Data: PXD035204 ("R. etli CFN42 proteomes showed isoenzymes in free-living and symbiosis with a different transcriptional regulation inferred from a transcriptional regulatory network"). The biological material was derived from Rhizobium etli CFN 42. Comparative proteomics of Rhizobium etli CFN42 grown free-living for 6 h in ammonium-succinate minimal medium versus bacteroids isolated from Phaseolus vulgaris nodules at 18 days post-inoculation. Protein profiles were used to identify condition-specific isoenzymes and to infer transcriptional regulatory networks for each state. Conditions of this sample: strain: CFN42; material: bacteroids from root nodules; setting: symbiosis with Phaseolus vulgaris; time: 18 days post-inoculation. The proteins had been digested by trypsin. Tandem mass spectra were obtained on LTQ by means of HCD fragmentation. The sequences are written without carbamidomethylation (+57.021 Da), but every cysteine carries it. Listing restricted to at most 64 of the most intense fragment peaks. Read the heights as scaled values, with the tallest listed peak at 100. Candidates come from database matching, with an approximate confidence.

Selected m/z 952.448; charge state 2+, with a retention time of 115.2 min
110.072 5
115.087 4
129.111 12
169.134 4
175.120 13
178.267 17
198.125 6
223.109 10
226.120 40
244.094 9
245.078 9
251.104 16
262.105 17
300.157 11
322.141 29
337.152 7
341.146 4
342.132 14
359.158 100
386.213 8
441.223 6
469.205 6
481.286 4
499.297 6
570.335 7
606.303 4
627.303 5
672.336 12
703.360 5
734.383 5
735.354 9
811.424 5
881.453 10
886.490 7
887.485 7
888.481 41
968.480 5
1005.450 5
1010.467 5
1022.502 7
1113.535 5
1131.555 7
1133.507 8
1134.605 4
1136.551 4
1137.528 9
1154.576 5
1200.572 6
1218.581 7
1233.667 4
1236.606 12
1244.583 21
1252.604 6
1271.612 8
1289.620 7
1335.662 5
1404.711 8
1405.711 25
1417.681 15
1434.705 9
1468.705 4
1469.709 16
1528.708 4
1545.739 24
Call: LADLPSHFSYSAQQPQD
Match confidence: high
Mods: none
Calculated monoisotopic mass: 1902.8748 Da
Share of listed intensity explained: 42%
Protein match: dTDP-4-dehydrorhamnose 3,5-epimerase (RHE_CH01515, Q2KA18)
Residues: 176-192
Stretches of unproven order: L1-D3, L4-H7, Q16-D17
Fragment ions: imm. H 110.072 | y2-H2O 244.094 | y2-NH3 245.078 | y2 262.105 | b3 300.157 | internal YSA 322.141 | y3-H2O 341.146 | y3-NH3 342.132 | y3 359.158 | y4-H2O 469.205 | b7 734.383 | b8 881.453 | b9 968.480 | b10-H2O 1113.535 | b10 1131.555 | b11-H2O 1200.572 | b11 1218.581 | b12-H2O 1271.612 | b12 1289.620 | b13 1417.681 | b14-NH3 1528.708 | b14 1545.739